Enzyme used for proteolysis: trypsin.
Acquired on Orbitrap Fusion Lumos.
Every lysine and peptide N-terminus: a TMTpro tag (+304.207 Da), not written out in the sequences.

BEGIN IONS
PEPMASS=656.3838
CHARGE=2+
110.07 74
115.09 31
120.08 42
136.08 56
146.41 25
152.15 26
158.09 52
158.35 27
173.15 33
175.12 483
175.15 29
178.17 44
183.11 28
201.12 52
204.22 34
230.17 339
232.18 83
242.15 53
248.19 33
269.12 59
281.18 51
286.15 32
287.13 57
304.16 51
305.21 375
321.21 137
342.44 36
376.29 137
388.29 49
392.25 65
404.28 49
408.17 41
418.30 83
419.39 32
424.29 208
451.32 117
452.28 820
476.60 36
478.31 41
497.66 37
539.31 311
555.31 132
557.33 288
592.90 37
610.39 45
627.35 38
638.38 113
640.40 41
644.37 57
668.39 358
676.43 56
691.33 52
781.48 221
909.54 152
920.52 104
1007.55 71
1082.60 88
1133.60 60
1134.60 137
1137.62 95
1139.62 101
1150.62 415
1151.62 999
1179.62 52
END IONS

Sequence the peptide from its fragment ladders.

Charge 2+ and m/z 656.3838 put the neutral mass of the precursor at 1310.753 Da.

y ladder as read from the C-terminus, with water plus a proton (19.018) as the base:
y1 175.12: +156.10 = R
y2 304.16: +129.04 = E
y(n) 644.37: +340.21 = an unresolved gap
y(n) 920.52: +276.15 = tentatively L/I + Y, order unknown
Final y -> MH+: 391.24 = S with the terminal +304.21

b fragments, read from the N-terminus, starting with one proton (1.007):
b1 392.25: +391.24 = S with the terminal +304.21
b2 555.31: +163.06 = Y
b3 668.39: +113.08 = L/I
b4 781.48: +113.09 = L/I
b5 909.54: +128.06 = Q
From the end of the b ladder to the whole peptide (MH+, less water): 384.21 = an unresolved gap

From b 909.54, y 304.16 and the neutral mass: 99.07 = V

Matched to SYLIQVER, 1310.752 Da calc. The mass differences alone cannot distinguish L from I.

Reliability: 99%
Peak annotations: 136.08 (Imm-Y) | 158.09 (y1-NH3) | 175.12 (y1) | 286.15 (y2-H2O) | 287.13 (y2-NH3) | 304.16 (y2) | 305.21 (whole tag) | 392.25 (b1) | 555.31 (b2) | 640.40 (a3) | 644.37 (y5) | 668.39 (b3) | 781.48 (b4) | 909.54 (b5) | 920.52 (y7)